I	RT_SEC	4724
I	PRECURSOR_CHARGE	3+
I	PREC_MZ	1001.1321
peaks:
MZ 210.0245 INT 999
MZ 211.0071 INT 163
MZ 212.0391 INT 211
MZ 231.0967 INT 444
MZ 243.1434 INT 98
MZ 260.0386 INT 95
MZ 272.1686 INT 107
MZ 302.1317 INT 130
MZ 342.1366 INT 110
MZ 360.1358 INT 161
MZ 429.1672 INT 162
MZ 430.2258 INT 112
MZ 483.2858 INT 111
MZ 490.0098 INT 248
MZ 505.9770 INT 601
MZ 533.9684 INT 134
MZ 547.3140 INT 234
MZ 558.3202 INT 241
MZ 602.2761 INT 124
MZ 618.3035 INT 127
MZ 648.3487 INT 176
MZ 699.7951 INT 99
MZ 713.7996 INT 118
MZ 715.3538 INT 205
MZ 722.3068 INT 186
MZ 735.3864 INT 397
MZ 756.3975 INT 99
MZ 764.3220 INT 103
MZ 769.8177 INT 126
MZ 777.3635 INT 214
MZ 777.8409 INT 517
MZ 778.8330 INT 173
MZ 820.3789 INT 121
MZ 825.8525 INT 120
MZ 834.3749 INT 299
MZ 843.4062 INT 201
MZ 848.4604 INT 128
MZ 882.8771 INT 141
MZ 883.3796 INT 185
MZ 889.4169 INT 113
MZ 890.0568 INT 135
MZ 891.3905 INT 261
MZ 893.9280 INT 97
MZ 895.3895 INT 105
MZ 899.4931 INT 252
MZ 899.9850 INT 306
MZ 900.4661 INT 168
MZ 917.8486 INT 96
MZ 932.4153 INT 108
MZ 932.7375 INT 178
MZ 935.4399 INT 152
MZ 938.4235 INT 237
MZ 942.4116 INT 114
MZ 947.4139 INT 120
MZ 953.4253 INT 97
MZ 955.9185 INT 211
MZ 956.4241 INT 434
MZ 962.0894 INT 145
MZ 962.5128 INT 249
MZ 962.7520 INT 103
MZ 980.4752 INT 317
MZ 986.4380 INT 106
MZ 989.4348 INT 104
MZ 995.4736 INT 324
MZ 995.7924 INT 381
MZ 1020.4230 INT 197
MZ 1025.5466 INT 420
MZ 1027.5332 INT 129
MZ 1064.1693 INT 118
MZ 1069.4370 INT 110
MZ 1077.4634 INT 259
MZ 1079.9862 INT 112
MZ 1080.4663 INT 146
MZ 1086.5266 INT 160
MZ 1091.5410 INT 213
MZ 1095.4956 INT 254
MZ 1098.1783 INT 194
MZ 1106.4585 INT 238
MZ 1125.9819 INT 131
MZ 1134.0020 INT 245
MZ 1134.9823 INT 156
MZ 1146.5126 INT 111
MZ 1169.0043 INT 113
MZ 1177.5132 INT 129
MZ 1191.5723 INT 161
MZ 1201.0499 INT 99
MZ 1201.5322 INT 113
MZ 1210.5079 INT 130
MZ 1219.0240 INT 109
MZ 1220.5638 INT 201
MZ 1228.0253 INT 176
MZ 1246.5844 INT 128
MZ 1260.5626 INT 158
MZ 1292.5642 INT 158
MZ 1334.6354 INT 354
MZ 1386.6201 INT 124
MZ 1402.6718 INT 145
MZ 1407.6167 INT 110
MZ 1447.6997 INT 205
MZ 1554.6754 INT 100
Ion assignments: y(5)+ 547.3140; y(6)+ +T 648.3487; y(7)+ +S 735.3864; y(8)+ +L 848.4604; y(9)+ +N 962.5128; y(10)+ +E 1091.5410; y(12)+ +NE 1334.6354; y(13)+ +L 1447.6997; y(19)++ 1079.9862; b(2)+ +TE 231.0967; b(3)+ +E 360.1358; b(5)+ +NK 602.2761; b(6)+ +I 715.3538; b(7)+ +Q 843.4062; b(8)+ +H 980.4752; b(9)+ +N(+0.98) 1095.4956; b(12)++ +GNC(+57.02) 713.7996; b(13)+ +Q 1554.6754; b(13)++ 777.8409; b(14)++ +L 834.3749; b(15)++ +N 891.3905; b(16)++ +E 955.9185; b(17)++ +E 1020.4230; b(18)++ +N 1077.4634; b(19)++ +L 1134.0020; b(20)++ +S 1177.5132; b(21)++ +T 1228.0253; y(21)-H2O++ 1191.5723; b(14)-NH3++ 825.8525; b(15)-NH3++ 882.8771; b(16)-NH3++ 947.4139; b(20)-NH3++ 1169.0043; b(21)-H2O++ 1219.0240; parent-NH3+++ 995.4736; internal-TEA 302.1317; internal-KTEA 430.2258; b(15)-NH3++ M+1 883.3796; b(16)++ M+1 956.4241
First choice: TEENKIQHN(+0.98)GNC(+57.02)QLNEENLSTKTEAV
Est. probability: 95%
PTMs: deamidation on N9 and carbamidomethylation on C12; Chemical formula: C121H197N37O50S; Explained intensity: 43%; Bond coverage: 17 of 25; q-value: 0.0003; Source protein: Splicing regulatory glutamine/lysine-rich protein 1 (SREK1, Q8WXA9); Species: Homo sapiens; Order not fixed by the main ion series: T1-E2, N4-K5, G10-C12, K22-V26

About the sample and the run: The study's record names Homo sapiens and Mus musculus. Peptides were generated by digestion with trypsin. The measurements were made on Q Exactive.